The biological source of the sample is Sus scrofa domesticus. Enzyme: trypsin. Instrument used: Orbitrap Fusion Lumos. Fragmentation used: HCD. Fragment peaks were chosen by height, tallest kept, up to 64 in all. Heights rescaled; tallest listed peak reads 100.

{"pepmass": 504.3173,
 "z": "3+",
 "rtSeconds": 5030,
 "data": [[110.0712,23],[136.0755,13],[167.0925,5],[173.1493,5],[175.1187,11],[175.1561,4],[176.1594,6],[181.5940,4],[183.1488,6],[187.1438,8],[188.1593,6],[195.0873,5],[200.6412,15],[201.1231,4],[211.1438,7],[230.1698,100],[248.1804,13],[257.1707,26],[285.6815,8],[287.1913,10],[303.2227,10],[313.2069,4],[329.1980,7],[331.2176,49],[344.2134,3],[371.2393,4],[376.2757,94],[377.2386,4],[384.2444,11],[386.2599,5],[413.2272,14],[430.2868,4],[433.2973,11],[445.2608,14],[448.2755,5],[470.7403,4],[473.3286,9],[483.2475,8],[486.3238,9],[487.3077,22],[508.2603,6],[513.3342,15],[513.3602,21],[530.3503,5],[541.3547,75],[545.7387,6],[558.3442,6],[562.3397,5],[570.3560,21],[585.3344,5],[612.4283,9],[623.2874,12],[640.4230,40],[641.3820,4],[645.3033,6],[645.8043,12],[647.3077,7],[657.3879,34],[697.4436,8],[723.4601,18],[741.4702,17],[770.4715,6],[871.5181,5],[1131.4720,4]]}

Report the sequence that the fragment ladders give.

The precursor has m/z 504.3173 and charge 3+, which gives a neutral mass of 1509.930 Da.

y ions read from the C-terminal end; the starting point is water plus a proton (19.018):
y1 376.2757: +357.2579 = K(+229.16)
y2 513.3342: +137.0585 = H
y3 570.3560: +57.0218 = G
y4 657.3879: +87.0319 = S
y5 770.4715: +113.0836 = L/I
y6 871.5181: +101.0466 = T
Remaining mass between the last y ion and MH+: 639.42 = residues not identified by this step

b series, reading in from the N-terminus, initial value a proton (1.007):
b1 331.2176: +330.2103 = T with the terminal +229.16
b3 541.3547: +210.1371 = a gap, perhaps L/I + P
b4 640.4230: +99.0683 = V
b5 741.4702: +101.0472 = T

So far the sequence reads (tmt)-T<210.1371>VTLSGHK(tmt), with masses in place of the unread parts. Mass does not tell L from I, so L stands for either.

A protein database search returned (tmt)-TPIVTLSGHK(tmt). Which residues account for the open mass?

- PI: calculated 210.137, observed 210.1371
Total: 1509.928 Da calculated, 1509.930 Da from the precursor.

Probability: 99%
Peak assignments: y1 (376.2757), y2 (513.3342), y2^2 (257.1707), y3 (570.3560), y3^2 (285.6815), y4 (657.3879), y4^2 (329.1980), y5 (770.4715), y6 (871.5181), b1 (331.2176), b3 (541.3547), b4 (640.4230), b5 (741.4702), b5-18 (723.4601), a1 (303.2227), a3 (513.3602), a4 (612.4283), internal-GH-28 (167.0925), internal-PI-28 (183.1488), internal-GH (195.0873), internal-VT (201.1231), internal-PI (211.1438), H immonium (110.0712), tag ion (230.1698)